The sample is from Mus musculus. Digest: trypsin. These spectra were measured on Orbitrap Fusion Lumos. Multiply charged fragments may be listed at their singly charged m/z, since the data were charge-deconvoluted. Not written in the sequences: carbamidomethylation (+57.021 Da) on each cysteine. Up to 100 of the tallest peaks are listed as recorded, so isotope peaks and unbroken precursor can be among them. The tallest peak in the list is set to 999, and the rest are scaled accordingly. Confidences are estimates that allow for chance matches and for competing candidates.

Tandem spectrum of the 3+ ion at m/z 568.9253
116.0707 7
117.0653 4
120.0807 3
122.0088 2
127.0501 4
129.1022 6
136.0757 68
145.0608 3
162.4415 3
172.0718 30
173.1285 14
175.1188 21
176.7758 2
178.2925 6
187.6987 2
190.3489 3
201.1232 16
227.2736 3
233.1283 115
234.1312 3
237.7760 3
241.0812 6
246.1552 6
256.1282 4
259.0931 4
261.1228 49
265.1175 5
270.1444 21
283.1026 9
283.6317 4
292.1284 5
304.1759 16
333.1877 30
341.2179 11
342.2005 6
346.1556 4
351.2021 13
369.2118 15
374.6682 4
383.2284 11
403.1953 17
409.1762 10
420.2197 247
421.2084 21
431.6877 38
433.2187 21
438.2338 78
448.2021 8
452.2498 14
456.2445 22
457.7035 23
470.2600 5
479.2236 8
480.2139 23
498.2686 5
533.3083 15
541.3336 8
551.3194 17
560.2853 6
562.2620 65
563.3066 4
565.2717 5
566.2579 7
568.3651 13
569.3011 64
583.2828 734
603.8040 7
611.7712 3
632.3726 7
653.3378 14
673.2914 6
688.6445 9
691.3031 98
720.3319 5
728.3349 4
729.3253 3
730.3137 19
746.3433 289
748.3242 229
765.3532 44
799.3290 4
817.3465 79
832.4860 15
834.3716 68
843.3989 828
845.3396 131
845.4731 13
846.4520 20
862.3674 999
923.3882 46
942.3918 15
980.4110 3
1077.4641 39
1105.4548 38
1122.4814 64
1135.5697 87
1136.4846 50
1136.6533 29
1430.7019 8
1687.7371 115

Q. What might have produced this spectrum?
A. RFEEEGNPYYSSAR (99%)

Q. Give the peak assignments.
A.
mz,ion
120.0807,F immonium
136.0757,Y immonium
172.0718,internal GN
175.1188,y1
233.1283,internal PY-CO
234.1312,internal PY-CO 13C
241.0812,internal EE-H2O
246.1552,y2
259.0931,internal EE
261.1228,internal PY
283.6317,y5-NH3++
304.1759,b2
333.1877,y3
346.1556,b5++
374.6682,b6++
403.1953,y4-NH3
420.2197,y4
431.6877,b7++
433.2187,b3
479.2236,y8++
480.2139,b8++
562.2620,b4
565.2717,y5-H2O
566.2579,y5-NH3
583.2828,y5
673.2914,b5-H2O
691.3031,b5
720.3319,a6
728.3349,y6-H2O
729.3253,y6-NH3
730.3137,b12++
746.3433,y6
748.3242,b6
834.3716,a7
843.3989,y7
845.3396,b7-NH3
862.3674,b7
942.3918,b8-NH3
1105.4548,b9-NH3
1122.4814,b9